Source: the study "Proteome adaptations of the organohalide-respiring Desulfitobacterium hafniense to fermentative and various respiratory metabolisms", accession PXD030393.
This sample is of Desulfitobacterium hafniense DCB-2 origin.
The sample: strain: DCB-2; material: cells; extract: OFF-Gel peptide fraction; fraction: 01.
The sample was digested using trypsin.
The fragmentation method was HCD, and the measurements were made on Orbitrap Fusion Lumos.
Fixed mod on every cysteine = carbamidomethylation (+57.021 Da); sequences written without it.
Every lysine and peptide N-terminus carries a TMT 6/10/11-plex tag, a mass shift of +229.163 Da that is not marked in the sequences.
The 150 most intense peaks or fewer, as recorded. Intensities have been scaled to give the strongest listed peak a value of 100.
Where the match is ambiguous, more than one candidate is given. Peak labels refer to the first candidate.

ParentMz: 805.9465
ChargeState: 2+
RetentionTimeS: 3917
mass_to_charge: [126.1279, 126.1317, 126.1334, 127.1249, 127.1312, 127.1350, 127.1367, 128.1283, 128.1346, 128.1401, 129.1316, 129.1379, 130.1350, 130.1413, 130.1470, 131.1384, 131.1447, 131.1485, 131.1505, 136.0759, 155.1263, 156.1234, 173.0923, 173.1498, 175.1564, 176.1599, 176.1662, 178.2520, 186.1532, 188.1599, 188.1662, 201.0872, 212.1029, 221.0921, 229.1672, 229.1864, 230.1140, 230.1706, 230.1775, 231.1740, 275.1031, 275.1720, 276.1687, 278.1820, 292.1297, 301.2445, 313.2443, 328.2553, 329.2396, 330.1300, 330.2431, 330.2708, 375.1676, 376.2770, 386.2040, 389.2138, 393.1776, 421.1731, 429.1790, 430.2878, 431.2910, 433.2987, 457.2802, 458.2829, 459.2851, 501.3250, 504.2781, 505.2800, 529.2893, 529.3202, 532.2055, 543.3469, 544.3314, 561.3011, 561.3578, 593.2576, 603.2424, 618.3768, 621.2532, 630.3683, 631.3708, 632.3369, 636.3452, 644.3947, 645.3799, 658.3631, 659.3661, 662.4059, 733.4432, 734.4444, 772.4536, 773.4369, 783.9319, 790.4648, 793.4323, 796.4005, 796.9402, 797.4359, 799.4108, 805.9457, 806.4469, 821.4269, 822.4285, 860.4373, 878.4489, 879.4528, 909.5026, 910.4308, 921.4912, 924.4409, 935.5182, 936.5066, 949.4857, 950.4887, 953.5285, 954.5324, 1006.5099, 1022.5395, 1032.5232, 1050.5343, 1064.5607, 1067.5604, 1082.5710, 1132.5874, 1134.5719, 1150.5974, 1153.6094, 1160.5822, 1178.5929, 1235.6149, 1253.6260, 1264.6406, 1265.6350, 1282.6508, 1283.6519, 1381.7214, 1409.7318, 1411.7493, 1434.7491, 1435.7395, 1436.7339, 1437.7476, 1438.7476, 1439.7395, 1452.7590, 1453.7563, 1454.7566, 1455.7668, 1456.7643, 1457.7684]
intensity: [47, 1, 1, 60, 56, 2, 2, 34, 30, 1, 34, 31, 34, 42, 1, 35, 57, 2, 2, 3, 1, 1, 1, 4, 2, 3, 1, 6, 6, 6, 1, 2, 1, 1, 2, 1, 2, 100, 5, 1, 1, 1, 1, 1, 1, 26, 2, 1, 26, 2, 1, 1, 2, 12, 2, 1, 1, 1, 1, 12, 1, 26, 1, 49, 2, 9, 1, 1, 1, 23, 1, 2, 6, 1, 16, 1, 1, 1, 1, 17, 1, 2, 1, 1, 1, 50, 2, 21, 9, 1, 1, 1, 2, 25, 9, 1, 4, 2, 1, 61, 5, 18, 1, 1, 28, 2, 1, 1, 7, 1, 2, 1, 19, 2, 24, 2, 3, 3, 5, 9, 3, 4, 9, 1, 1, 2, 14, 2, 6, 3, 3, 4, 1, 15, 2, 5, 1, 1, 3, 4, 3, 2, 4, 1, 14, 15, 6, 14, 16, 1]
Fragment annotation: reporter (126.1279) | reporter (126.1317) | reporter (126.1334) | reporter (127.1249) | reporter (127.1312) | reporter (127.1350) | reporter (127.1367) | reporter (128.1283) | reporter (128.1346) | reporter (128.1401) | reporter (129.1316) | reporter (129.1379) | reporter (130.1350) | reporter (130.1413) | reporter (130.1470) | reporter (131.1384) | reporter (131.1447) | reporter (131.1485) | reporter (131.1505) | imm(Y) (136.0759) | int(AT) (173.0923) | int(EA) (201.0872) | int(TQ-H2O) (212.1029) | int(YG) (221.0921) | int(TQ) (230.1140) | tag ion (230.1706) | tag ion isotope (231.1740) | int(YGA) (292.1297) | a1 (301.2445) | b1 (329.2396) | int(EAE) (330.1300) | b1 isotope (330.2431) | y1 (376.2770) | int(YGAT) (393.1776) | int(AEYG) (421.1731) | a2 (430.2878) | a2 isotope (431.2910) | y2 (433.2987) | b2 (458.2829) | b2 isotope (459.2851) | a3 (501.3250) | b3 (529.3202) | y3-H2O (543.3469) | y3-NH3 (544.3314) | y3 (561.3578) | a4 (630.3683) | a4 isotope (631.3708) | y4-H2O (644.3947) | y4-NH3 (645.3799) | b4 (658.3631) | b4 isotope (659.3661) | y4 (662.4059) | y5 (733.4432) | y5 isotope (734.4444) | y6-H2O (772.4536) | y6-NH3 (773.4369) | y6 (790.4648) | a5 (793.4323) | precursor-H2O 2+ (796.9402) | precursor-H2O 2+ isotope (797.4359) | precursor 2+ (805.9457) | precursor 2+ isotope (806.4469) | b5 (821.4269) | b5 isotope (822.4285) | b6-H2O (860.4373) | b6 (878.4489) | b6 isotope (879.4528) | a7 (921.4912) | y7-H2O (935.5182) | y7-NH3 (936.5066) | b7 (949.4857) | b7 isotope (950.4887) | y7 (953.5285) | y7 isotope (954.5324) | a8 (1022.5395) | b8-H2O (1032.5232) | b8 (1050.5343) | y8-H2O (1064.5607) | y8 (1082.5710) | a9 (1150.5974) | y9 (1153.6094) | b9-H2O (1160.5822) | b9 (1178.5929) | b10 (1235.6149) | y10-H2O (1264.6406) | y10-H2O isotope (1265.6350) | y10 (1282.6508) | y10 isotope (1283.6519)
Sequence: VEAEYGATQGK, probability 0.99
Error: +4.2 ppm
Bonds covered: 10 of 10
Protein match: Rubrerythrin (Dhaf_4567, B8FWS0)
Protein positions: 129-139
Protein's organism: Desulfitobacterium hafniense
Stretches of unproven order: none